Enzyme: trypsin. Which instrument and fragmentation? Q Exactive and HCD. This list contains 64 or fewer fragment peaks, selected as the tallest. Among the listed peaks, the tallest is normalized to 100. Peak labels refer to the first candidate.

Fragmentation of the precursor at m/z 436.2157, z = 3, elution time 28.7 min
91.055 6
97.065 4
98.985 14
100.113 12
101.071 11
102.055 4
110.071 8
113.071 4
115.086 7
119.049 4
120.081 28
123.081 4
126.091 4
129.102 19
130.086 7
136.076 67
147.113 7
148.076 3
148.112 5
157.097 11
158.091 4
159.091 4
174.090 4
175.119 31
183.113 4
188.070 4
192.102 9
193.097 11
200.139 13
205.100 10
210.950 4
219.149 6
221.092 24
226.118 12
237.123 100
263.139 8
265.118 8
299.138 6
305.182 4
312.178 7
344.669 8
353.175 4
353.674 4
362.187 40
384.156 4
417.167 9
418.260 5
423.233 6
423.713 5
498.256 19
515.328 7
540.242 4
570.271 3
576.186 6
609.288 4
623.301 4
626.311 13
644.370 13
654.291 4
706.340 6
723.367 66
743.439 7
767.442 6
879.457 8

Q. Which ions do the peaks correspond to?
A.
  175.119 y1
  312.178 y2
  498.256 y3
  626.311 y4
  723.367 y5
  362.187 y5++
  879.457 y7
  265.118 b2
  158.091 y1-NH3
  609.288 y4-NH3
  706.340 y5-NH3
  353.674 y5-NH3++
  237.123 a2
  129.102 internal GV-CO
  157.097 internal GV
  193.097 internal YG-CO
  221.092 internal YG
  226.118 internal PQ
  384.156 internal YYG
  101.071 Imm-Q
  110.071 Imm-H
  136.076 Imm-Y
  159.091 Imm-W

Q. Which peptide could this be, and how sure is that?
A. {"TYYGVPQWHR": "high, 99%"}

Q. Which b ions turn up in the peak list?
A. b2.